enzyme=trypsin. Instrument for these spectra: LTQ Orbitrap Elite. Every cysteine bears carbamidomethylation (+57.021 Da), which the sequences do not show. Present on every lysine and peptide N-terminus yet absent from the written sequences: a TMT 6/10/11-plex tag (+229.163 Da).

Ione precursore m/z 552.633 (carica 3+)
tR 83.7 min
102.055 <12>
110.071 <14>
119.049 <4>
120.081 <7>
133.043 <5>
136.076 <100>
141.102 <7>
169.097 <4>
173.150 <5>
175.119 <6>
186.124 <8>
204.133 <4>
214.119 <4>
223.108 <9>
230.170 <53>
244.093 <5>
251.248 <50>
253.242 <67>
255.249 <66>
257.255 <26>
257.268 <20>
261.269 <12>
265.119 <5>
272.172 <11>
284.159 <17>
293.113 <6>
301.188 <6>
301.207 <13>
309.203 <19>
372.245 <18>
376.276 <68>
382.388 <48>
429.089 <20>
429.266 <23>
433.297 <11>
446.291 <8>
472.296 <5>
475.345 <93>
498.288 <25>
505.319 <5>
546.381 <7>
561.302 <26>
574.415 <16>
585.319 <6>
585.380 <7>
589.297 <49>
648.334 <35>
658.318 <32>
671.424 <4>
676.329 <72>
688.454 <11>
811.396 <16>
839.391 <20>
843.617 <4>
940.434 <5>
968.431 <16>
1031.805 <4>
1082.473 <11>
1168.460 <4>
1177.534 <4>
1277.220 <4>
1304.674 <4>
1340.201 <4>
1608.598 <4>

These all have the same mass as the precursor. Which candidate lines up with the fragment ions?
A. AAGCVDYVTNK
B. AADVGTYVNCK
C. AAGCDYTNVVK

C (AAGCDYTNVVK).

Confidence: 99%
Peaks accounted for: 376.276 = y1 | 475.345 = y2 | 574.415 = y3 | 688.454 = y4 | 301.207 = b1 | 372.245 = b2 | 429.266 = b3 | 589.297 = b4 | 968.431 = b7 | 1082.473 = b8 | 671.424 = y4-17 | 561.302 = a4 | 940.434 = a7 | 133.043 = imm(C(cam)) | 136.076 = imm(Y) | 230.170 = tag ion